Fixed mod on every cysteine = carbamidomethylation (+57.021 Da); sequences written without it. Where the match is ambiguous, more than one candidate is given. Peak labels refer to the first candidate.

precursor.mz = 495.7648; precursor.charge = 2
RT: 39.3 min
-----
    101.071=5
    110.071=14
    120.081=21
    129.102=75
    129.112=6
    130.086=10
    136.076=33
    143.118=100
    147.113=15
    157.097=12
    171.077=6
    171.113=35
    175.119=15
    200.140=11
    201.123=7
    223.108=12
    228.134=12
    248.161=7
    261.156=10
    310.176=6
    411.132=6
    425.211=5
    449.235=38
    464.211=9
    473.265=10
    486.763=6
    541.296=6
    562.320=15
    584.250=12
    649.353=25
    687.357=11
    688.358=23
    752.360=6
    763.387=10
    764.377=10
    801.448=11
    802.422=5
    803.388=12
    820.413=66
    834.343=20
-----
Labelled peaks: 147.113 = y1 | 248.161 = y2 | 449.235 = y5 | 562.320 = y6 | 649.353 = y7 | 763.387 = y8 | 820.413 = y9 | 171.113 = b2 | 228.134 = b3 | 129.102 = y1-H2O | 130.086 = y1-NH3 | 803.388 = y9-NH3 | 143.118 = a2 | 200.140 = a3 | 486.763 = prec-H2O 2+ | 201.123 = internal SL
Interpretation: GLGNSLGGSTK [near certain, 99%]
Modified residues: none | Formula: C40H71N13O16 | Monoisotopic mass: 989.5142 Da | Precursor error: +0.9 ppm | Explained intensity: 62% | Backbone bonds with an ion: 7 of 10

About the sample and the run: Enzyme used for proteolysis: trypsin. These are HCD spectra.